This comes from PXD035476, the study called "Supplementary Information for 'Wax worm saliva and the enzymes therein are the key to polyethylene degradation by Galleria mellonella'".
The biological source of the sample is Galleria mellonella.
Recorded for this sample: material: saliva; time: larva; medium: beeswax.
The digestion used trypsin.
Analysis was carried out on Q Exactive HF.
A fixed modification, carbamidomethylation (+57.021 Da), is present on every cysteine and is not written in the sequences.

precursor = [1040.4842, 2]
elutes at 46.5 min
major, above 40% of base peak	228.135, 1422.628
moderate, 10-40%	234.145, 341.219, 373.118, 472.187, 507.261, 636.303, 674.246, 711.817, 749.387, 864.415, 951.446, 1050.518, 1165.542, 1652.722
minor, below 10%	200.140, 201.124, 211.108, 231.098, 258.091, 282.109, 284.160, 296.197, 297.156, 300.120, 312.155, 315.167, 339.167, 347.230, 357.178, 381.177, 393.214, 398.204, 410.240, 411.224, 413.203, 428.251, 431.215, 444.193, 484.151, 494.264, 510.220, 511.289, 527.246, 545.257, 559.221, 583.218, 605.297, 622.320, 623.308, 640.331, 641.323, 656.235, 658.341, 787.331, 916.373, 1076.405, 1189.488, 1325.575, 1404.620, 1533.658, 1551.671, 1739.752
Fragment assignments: 200.140: a(2)+, 201.124: int. LS, 211.108: b(2)-NH3+, 228.135: b(2)+, 231.098: int. TE, 234.145: y(2)+, 258.091: int. PC, 297.156: int. NLS-H2O, 315.167: int. NLS, 341.219: b(3)+, 347.230: y(3)+, 373.118: int. PCD, 410.240: b(4)-H2O+, 411.224: b(4)-NH3+, 428.251: b(4)+, 431.215: int. LSTE, 472.187: int. PCDV, 507.261: y(4)+, 511.289: b(5)-H2O+, 559.221: int. PCDVS, 636.303: y(5)+, 640.331: b(6)-H2O+, 658.341: b(6)+, 674.246: int. PCDVSD, 711.817: y(12)++, 749.387: y(6)+, 864.415: y(7)+, 951.446: y(8)+, 1050.518: y(9)+, 1165.542: y(10)+, 1325.575: y(11)+, 1404.620: y(12)-H2O+, 1422.628: y(12)+, 1533.658: y(13)-H2O+, 1551.671: y(13)+, 1652.722: y(14)+, 1739.752: y(15)+
Peptide call: LNLSTEPCDVSDIECISK 99%
Mods: only the fixed ones
Mass error: +1.8 ppm
Bonds covered: 15 of 17
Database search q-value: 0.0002
Precursor neutral mass: 2078.954 Da